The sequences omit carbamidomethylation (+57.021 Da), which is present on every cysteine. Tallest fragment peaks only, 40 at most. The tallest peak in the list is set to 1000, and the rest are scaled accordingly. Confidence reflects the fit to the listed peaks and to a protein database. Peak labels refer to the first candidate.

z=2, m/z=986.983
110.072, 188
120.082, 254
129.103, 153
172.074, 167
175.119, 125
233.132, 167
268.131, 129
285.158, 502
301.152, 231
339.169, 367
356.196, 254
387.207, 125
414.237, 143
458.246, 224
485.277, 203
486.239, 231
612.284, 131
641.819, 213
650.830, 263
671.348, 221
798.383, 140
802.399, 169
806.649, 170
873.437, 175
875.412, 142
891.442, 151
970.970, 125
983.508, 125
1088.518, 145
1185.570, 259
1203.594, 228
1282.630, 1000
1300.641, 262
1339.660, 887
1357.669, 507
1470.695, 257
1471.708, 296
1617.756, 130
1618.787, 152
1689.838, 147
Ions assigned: nothing assigned
Peptide call: unknown
Neutral mass: 1971.951 Da

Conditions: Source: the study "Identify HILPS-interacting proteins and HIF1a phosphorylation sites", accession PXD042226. Species of origin: Homo sapiens. Recorded for this sample: material: RNA pull-down eluate; treatment: bait: biotinylated antisense HILPS RNA (control). Digestion: trypsin. Fragmentation: HCD; instrument: Q Exactive.